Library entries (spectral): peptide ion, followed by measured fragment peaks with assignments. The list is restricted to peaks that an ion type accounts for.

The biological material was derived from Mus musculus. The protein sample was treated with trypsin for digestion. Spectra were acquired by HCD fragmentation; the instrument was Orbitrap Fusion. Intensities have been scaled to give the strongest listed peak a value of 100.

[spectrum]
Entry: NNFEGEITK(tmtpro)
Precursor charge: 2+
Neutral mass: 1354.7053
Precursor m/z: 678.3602
m/z, int, annotation
1127.626, 10, y7
980.557, 29, y6
962.546, 8, y6-H2O
851.516, 64, y5
833.507, 5, y5-H2O
794.495, 11, y4
674.241, 5, b6-NH3
665.453, 47, y3
552.369, 100, y2
534.359, 6, y2-H2O
488.178, 6, b4-NH3
451.321, 55, y1
391.161, 6, int NFE
376.162, 39, b3
359.136, 23, b3-NH3
358.152, 5, b3-H2O
334.140, 5, int FEG
305.215, 9, cleaved tag
277.119, 12, int FE
262.119, 6, int NF
249.124, 8, int FE-CO
234.124, 6, int NF-CO
229.094, 70, b2
212.067, 22, b2-NH3
201.099, 7, a2
187.072, 6, int EG
120.081, 24, immonium F
Reliability: 0.99

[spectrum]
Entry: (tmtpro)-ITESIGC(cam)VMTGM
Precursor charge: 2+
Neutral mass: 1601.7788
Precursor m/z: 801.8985
m/z, int, annotation
1065.563, 55, b7
905.532, 83, b6
848.503, 39, b5
735.425, 100, b4
717.411, 37, b4-H2O
648.391, 42, b3
418.299, 33, b1
207.080, 26, y2
104.053, 21, immonium M
102.055, 19, immonium E
Reliability: 0.99

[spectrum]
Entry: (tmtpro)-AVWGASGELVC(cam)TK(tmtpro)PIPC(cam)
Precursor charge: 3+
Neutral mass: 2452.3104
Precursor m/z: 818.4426
m/z, int, annotation
1175.645, 12, b9
1062.562, 28, b8
984.555, 19, b13²⁺
975.541, 14, b13-H2O²⁺
876.499, 11, b6
789.462, 17, b5
718.425, 17, b4
694.394, 12, int C(cam)TK(tmtpro)
661.401, 12, b3
475.323, 21, b2
376.254, 20, b1
305.216, 23, cleaved tag
276.103, 100, y2
179.049, 13, y1
Reliability: 0.99

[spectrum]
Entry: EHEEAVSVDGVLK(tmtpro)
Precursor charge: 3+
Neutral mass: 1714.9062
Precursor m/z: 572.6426
m/z, int, annotation
1053.450, 24, b10
1035.442, 6, b10-H2O
863.389, 6, b8-H2O
835.519, 5, y5
782.332, 14, b7
764.323, 26, b7-H2O
720.496, 5, y4
695.302, 25, b6
677.293, 6, b6-H2O
596.233, 23, b5
578.222, 17, b5-H2O
564.406, 75, y2
525.196, 8, b4
507.185, 12, b4-H2O
451.321, 100, y1
396.153, 11, b3
378.142, 7, b3-H2O
305.215, 7, cleaved tag
302.135, 6, int SVD
282.706, 6, y2²⁺
267.109, 14, b2
249.098, 9, b2-H2O
187.108, 5, int VS
159.113, 7, int VS-CO
110.071, 7, immonium H
Reliability: 0.99

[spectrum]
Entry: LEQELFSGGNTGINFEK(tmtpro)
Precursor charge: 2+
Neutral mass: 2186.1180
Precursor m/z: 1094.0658
m/z, int, annotation
1427.741, 30, y11
1340.724, 38, y10
1112.634, 29, y7
1011.578, 62, y6
841.478, 89, y4
727.434, 61, y3
580.364, 71, y2
500.238, 32, b4
451.323, 100, y1
371.195, 64, b3
354.167, 27, b3-NH3
305.216, 40, cleaved tag
243.135, 46, b2
215.140, 40, a2
120.081, 25, immonium F
Reliability: 0.99

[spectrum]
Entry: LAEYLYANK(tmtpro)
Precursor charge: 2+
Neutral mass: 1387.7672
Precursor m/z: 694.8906
m/z, int, annotation
1075.614, 6, y6
912.550, 25, y5
799.466, 100, y4
782.442, 8, y4-NH3
636.402, 90, y3
619.376, 7, y3-NH3
565.365, 69, y2
548.339, 6, y2-NH3
477.236, 21, b4
451.322, 56, y1
449.242, 23, a4
406.200, 9, int EYL
388.188, 7, int EYL-H2O
364.151, 36, int AEY
348.192, 7, int LYA
314.172, 58, b3
305.216, 19, cleaved tag
293.114, 19, int EY
286.177, 7, a3
277.156, 27, int YL
265.119, 15, int EY-CO
249.161, 24, int YL-CO
201.088, 13, int AE
185.129, 67, b2
157.134, 21, a2
136.076, 43, immonium Y
102.055, 6, immonium E
Reliability: 0.99